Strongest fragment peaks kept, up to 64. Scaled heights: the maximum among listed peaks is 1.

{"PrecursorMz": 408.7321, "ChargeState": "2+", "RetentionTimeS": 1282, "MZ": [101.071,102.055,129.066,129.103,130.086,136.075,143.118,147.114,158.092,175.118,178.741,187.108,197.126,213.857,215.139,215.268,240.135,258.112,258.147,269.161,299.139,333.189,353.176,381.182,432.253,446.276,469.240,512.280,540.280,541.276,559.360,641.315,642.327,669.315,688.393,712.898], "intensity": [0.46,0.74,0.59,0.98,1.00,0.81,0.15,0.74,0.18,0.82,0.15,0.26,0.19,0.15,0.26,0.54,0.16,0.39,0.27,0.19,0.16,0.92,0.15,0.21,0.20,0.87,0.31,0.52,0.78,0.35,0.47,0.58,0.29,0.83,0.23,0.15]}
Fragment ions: 175.118 y(1) +R, 333.189 y(3) +GT, 446.276 y(4) +L, 559.360 y(5) +L, 688.393 y(6) +E, 129.066 b(2) +GA, 258.112 b(3) +E, 158.092 y(1)-NH3, 353.176 b(4)-H2O, 101.071 a(2), 102.055 immonium E
Proposed peptides:
1. GAELLGTR - 99%
Mods: none
Calculated mass: 815.4501 Da
Precursor mass error: -0.6 ppm
Cleavages seen: 5 of 7
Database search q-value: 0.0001
Order not shown by the fragments: G1-A2, G6-T7

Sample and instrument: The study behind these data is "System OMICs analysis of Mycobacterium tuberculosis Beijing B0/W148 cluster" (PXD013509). The biological material was derived from Mycobacterium tuberculosis. Sample details: material: cells; medium: Middlebrook 7H9 with OADC; extract: whole-cell lysate, in-gel trypsin digest. Proteins were digested with trypsin. Instrument = Q Exactive.